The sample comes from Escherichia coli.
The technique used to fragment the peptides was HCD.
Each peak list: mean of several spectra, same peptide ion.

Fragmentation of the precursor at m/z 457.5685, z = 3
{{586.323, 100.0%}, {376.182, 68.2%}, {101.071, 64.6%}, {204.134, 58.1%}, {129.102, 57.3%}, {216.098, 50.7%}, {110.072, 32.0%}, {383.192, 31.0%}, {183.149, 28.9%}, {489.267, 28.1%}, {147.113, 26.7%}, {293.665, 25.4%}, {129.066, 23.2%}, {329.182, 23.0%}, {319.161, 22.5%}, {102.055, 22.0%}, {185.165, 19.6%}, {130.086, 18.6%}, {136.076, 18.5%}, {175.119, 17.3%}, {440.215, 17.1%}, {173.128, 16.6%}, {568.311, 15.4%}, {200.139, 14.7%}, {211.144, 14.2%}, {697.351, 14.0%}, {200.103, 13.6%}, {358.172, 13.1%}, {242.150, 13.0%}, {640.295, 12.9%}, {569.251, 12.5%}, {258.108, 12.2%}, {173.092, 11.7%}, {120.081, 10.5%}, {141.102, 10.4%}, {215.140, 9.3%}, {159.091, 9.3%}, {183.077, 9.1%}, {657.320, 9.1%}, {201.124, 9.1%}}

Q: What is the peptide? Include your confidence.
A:
1. TNLQEAQPLGN[Deamidated]GK, 99%

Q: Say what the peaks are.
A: immonium Q = 101.071, immonium E = 102.055, y1-H2O = 129.102, y1-NH3 = 130.086, y1 = 147.113, PL-CO internal = 183.149, AQ internal = 200.103, y2 = 204.134, PL internal = 211.144, b2 = 216.098, LQ internal = 242.150, QE internal = 258.108, y6²⁺ = 293.665, y3 = 319.161, b3 = 329.182, y4-H2O = 358.172, y4 = 376.182, PLGN[Deamidated] internal = 383.192, b4-NH3 = 440.215, y5 = 489.267, b5-NH3 = 569.251, y6 = 586.323, b6-NH3 = 640.295, b6 = 657.320, y7-NH3 = 697.351

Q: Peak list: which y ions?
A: y1, y2, y3, y4, y5 and y6.

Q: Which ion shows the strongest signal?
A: The peak at m/z 586.323 comes from y6, that is, the last 6 residues (PLGNGK), charge 1+.

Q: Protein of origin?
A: Outer membrane porin F (ompF, P02931), residues 219 to 231.